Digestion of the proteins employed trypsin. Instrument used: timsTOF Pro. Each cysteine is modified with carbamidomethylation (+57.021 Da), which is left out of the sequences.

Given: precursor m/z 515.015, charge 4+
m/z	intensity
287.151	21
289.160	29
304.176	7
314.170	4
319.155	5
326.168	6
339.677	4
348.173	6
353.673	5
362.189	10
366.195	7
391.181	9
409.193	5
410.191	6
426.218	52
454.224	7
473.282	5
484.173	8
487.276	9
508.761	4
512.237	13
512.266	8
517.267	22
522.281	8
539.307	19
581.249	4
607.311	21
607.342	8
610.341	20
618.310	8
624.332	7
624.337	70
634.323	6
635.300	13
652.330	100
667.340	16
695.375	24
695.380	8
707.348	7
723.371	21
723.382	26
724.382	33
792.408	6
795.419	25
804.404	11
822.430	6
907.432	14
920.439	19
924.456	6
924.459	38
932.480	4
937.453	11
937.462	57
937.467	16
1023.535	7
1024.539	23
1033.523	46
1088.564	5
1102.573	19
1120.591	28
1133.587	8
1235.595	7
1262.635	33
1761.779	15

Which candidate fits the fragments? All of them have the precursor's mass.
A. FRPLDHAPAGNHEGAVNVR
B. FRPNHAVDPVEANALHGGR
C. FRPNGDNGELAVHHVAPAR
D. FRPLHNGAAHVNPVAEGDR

B. Ion matches (b and y): 1 for A, 21 for B, 1 for C and 4 for D.

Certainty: near certain
Fragment matches: {"b2-NH3": 287.151, "y3": 289.160, "b2": 304.176, "int. PVE": 326.168, "b6-NH3++": 353.673, "b6++": 362.189, "y4-NH3": 409.193, "y4": 426.218, "y9-NH3++": 454.224, "b9-H2O++": 508.761, "y10++": 512.266, "y5-NH3": 522.281, "y5": 539.307, "y6": 610.341, "y12++": 618.310, "a5": 624.337, "b5-H2O": 634.323, "b5-NH3": 635.300, "b5": 652.330, "b12++": 667.340, "a6": 695.375, "y7-NH3": 707.348, "b6": 723.371, "y7": 724.382, "y8": 795.419, "b7": 822.430, "y9-NH3": 907.432, "b8-NH3": 920.439, "y9": 924.459, "b8": 937.462, "y10": 1023.535, "y11-H2O": 1102.573, "y11": 1120.591, "b10": 1133.587, "y12": 1235.595, "b11": 1262.635}